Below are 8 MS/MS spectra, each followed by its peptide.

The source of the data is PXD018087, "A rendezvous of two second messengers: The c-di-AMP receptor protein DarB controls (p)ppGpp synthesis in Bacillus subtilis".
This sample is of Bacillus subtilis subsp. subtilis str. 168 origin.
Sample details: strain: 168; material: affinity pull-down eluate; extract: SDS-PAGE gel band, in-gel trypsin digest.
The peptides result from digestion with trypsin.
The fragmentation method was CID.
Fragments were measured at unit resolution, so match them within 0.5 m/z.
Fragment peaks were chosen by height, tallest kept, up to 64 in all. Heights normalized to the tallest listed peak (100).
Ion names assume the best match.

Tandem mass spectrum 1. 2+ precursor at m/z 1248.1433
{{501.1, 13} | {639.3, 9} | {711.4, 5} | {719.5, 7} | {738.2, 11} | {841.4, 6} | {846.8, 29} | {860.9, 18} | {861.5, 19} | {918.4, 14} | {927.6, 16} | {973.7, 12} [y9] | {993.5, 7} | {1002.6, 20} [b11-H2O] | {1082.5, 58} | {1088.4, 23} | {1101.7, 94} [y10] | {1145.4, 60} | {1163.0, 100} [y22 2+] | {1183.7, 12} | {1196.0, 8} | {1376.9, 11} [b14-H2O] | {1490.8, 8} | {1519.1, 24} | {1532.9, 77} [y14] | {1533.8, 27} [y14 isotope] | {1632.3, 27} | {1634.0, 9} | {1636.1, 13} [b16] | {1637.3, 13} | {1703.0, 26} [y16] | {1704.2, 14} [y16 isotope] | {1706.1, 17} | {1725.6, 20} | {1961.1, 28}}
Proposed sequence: GIYGEGSEAVGNIFQISNQITLGK
Match confidence: highly likely, 90%
Bonds covered: 6 of 23; Observed mass: 2494.272 Da

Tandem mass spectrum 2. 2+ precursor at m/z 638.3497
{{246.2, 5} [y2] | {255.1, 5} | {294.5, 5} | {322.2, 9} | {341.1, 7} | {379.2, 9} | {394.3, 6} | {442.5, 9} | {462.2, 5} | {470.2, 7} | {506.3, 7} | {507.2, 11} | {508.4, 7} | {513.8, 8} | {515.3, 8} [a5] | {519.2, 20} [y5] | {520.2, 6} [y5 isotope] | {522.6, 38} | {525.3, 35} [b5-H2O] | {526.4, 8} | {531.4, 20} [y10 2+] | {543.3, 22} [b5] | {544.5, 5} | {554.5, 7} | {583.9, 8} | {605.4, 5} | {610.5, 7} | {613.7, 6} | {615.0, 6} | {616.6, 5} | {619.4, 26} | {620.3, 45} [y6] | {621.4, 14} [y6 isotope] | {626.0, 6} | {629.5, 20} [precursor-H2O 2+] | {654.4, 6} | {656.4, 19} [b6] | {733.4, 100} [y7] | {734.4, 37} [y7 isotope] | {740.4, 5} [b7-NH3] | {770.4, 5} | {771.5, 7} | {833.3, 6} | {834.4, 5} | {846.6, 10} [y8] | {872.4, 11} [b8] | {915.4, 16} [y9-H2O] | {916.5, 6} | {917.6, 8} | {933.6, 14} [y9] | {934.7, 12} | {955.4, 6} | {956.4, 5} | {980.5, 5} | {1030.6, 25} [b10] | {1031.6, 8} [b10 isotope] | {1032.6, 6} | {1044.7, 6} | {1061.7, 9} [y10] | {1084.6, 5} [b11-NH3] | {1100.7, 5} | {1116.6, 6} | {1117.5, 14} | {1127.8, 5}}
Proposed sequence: TLQSILTDSAAR
Match confidence: almost certain, 99%
Bonds covered: 8 of 11; Observed mass: 1274.685 Da

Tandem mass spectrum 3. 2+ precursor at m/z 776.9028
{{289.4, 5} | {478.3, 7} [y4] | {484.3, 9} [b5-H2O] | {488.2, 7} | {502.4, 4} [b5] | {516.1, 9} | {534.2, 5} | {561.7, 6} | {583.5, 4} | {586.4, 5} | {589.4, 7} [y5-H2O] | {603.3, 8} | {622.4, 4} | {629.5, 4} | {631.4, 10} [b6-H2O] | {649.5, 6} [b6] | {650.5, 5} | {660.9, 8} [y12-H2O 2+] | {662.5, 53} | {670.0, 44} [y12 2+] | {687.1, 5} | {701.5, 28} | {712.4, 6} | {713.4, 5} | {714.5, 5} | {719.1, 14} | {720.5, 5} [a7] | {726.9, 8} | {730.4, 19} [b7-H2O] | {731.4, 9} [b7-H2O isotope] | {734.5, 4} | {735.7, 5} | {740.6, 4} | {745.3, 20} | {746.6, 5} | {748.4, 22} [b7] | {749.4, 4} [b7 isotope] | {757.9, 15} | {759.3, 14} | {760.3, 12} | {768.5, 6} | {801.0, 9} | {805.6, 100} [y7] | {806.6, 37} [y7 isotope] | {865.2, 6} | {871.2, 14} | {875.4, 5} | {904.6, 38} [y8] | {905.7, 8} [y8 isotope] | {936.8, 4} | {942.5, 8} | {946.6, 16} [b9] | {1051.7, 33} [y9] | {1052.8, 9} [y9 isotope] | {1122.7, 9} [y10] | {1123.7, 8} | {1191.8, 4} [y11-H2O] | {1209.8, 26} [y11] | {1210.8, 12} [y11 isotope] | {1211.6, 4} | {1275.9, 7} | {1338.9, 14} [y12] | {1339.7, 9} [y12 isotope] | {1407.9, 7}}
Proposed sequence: TIESAM(ox)VPTEAFLK
Match confidence: almost certain, 99%
Bonds covered: 8 of 13; Observed mass: 1551.791 Da

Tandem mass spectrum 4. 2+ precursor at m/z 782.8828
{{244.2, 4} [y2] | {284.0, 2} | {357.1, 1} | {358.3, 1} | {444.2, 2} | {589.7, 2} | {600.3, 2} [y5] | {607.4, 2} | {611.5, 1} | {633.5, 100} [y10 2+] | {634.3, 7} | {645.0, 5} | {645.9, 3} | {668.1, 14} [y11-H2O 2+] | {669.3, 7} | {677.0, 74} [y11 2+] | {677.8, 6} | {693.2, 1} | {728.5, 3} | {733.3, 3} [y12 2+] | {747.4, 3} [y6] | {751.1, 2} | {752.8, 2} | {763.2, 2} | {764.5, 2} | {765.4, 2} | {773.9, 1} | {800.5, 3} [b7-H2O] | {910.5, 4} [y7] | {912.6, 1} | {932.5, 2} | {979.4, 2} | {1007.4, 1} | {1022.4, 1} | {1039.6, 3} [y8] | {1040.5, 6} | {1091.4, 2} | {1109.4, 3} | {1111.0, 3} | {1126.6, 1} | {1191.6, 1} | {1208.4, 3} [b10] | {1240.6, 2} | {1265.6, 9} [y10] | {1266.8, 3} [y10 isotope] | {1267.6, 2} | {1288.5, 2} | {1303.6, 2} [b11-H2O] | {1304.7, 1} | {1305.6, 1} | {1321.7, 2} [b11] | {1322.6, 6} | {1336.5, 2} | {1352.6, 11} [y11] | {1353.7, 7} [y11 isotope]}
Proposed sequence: VISPEEYM(ox)NELPK
Match confidence: almost certain, 99%
Bonds covered: 9 of 12; Observed mass: 1563.751 Da

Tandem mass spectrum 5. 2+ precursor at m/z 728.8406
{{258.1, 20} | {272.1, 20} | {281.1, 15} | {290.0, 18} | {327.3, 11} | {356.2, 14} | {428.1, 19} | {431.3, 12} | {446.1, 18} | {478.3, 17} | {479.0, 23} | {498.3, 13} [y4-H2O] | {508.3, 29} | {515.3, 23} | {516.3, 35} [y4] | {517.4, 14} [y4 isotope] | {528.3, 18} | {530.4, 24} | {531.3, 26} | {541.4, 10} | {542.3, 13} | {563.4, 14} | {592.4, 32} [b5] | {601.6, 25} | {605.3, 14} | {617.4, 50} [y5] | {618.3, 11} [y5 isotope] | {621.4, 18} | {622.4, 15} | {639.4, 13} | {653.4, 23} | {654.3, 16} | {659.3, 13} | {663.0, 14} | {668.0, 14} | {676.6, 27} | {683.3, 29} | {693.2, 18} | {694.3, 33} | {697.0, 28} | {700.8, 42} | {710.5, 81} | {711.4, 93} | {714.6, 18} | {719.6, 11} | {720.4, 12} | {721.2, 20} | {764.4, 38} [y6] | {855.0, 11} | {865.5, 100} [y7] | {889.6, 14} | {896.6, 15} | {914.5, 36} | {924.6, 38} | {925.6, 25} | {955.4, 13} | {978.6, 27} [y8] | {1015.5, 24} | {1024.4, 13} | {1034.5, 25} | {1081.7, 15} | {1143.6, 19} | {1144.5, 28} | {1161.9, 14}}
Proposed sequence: NSNYITFTPEDR
Match confidence: almost certain, 99%
Bonds covered: 5 of 11; Observed mass: 1455.667 Da

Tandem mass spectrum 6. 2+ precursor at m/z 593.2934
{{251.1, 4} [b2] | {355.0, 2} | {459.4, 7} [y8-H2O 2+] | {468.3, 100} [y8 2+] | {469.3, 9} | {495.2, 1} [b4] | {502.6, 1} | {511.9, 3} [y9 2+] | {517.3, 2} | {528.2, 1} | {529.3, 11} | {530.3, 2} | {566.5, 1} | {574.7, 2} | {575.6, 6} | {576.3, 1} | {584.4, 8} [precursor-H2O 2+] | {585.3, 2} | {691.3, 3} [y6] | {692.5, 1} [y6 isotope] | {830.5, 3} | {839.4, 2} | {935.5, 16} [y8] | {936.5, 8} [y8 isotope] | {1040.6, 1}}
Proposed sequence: YSPFTTNVEK
Match confidence: highly likely, 90%
Bonds covered: 3 of 9; Observed mass: 1184.572 Da

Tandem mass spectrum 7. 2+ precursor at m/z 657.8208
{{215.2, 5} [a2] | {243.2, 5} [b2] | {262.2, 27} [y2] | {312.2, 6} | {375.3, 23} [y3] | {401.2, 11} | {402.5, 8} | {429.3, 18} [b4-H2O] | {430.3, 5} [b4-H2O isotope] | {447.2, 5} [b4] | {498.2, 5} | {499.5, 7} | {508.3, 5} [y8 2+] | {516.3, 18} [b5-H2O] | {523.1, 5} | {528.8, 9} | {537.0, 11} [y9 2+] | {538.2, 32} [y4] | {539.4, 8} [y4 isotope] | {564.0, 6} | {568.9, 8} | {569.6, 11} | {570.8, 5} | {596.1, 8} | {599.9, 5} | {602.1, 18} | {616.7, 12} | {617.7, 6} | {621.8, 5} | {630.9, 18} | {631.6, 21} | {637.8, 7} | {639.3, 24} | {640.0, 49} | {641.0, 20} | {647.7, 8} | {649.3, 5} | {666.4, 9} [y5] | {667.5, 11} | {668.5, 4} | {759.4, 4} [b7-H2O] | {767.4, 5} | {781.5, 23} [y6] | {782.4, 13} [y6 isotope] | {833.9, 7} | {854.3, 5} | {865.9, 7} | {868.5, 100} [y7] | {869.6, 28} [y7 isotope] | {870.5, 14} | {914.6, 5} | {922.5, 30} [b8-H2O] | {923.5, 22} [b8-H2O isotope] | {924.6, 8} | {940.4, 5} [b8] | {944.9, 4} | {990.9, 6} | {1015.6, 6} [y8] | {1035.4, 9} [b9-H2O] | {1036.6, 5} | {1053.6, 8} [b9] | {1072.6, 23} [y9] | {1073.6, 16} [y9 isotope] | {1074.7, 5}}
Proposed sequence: ELGFSDQYISR
Match confidence: almost certain, 99%
Bonds covered: 8 of 10; Observed mass: 1313.627 Da

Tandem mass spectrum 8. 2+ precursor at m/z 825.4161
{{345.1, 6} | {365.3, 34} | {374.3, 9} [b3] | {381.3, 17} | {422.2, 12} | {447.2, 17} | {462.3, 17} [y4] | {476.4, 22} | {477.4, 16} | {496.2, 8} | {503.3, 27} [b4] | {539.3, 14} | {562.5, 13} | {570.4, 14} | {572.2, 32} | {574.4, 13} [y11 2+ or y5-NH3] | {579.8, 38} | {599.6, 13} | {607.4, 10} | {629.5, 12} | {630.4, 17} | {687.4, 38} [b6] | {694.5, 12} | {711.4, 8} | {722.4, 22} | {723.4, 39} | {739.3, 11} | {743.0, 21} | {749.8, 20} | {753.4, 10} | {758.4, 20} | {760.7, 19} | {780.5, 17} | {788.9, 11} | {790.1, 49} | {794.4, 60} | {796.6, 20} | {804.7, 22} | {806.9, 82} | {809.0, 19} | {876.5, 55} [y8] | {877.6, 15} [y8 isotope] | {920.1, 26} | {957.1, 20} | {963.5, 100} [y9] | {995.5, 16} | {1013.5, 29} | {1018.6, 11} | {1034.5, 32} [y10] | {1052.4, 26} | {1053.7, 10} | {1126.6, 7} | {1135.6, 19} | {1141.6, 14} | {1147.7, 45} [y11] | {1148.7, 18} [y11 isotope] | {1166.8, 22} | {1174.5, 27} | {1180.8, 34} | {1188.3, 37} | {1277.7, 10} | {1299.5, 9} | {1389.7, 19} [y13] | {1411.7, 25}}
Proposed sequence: LFLELASGVEEEDAK
Match confidence: almost certain, 99%
Bonds covered: 7 of 14; Observed mass: 1648.818 Da